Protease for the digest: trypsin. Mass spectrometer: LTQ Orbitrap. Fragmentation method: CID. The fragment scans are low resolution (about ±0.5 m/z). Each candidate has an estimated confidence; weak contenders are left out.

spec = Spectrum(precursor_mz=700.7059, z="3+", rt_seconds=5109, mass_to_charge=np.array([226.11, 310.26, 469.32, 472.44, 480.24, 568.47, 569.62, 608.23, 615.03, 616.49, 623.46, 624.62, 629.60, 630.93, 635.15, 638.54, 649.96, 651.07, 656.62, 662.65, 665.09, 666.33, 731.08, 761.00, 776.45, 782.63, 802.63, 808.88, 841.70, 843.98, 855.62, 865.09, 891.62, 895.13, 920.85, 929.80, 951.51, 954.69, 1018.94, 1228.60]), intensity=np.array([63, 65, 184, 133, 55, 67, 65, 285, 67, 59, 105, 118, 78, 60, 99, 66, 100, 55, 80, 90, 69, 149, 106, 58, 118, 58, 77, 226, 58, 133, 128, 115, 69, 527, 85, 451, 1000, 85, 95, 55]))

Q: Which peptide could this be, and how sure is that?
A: NKELEQLYQEQEVPKPK
Reliability: 99%

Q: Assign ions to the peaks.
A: 469.32 (y4), 568.47 (y5), 954.69 (y8), 623.46 (y10++), 808.88 (y13++), 929.80 (y15++), 855.62 (b7), 638.54 (b10++), 629.60 (b10-H2O++), 865.09 (b14++ or y14++)

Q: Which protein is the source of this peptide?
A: Pyridoxine-5'-phosphate oxidase (PNPO, Q5E9K3), residues 188 to 204.

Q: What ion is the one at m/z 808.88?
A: The peak at m/z 808.88 is the ion y13++, which here means the last 13 residues (EQLYQEQEVPKPK), charge 2+.